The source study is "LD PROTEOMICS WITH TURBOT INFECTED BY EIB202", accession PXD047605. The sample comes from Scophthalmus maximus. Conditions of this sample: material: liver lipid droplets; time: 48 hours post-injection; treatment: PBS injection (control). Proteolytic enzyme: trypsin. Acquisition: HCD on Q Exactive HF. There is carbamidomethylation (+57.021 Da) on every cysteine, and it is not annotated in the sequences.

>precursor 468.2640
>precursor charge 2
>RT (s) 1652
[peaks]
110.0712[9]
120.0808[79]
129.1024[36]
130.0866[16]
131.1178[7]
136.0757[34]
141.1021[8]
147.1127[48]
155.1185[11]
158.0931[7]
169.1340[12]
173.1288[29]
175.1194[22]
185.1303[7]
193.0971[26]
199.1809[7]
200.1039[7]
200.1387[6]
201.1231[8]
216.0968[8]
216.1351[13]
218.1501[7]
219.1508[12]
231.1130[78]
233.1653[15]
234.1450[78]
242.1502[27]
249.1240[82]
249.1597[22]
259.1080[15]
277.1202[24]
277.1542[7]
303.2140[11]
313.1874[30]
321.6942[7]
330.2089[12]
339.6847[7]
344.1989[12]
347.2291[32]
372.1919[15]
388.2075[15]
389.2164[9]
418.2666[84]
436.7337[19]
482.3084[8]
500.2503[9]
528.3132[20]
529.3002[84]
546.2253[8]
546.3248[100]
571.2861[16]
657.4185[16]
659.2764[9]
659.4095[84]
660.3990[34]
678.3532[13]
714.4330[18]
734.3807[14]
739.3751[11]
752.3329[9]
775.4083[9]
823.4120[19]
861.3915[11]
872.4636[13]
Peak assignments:
m/z 546.3248: y5
m/z 418.2666: y4
m/z 529.3002: y5-NH3
m/z 659.4095: y6
m/z 249.1240: a2
m/z 120.0808: imm. F
m/z 234.1450: y2
m/z 147.1127: y1
m/z 129.1024: y1-H2O
m/z 347.2291: y3
m/z 313.1874: IQA internal
m/z 242.1502: IQ internal
m/z 277.1202: b2
m/z 528.3132: y5-H2O
m/z 571.2861: b5-H2O
m/z 130.0866: y1-NH3
m/z 372.1919: b3-H2O
m/z 259.1080: b2-H2O
m/z 216.1351: y2-H2O
m/z 330.2089: y6++
m/z 389.2164: FIQ internal
m/z 500.2503: b4-H2O
m/z 201.1231: y4-NH3++
m/z 321.6942: y6-NH3++
m/z 185.1303: AL internal
m/z 200.1039: QA internal
Possible peptides: {"EFIQALSK": "confident"}
Modified residues: none; Molecular formula: C43H70N10O13; Calculated monoisotopic mass: 934.5124 Da; Explained intensity: 62%; Cleavages seen: 6 of 7; Precursor neutral mass: 934.513 Da; Order not fixed by the main ion series: E1-F2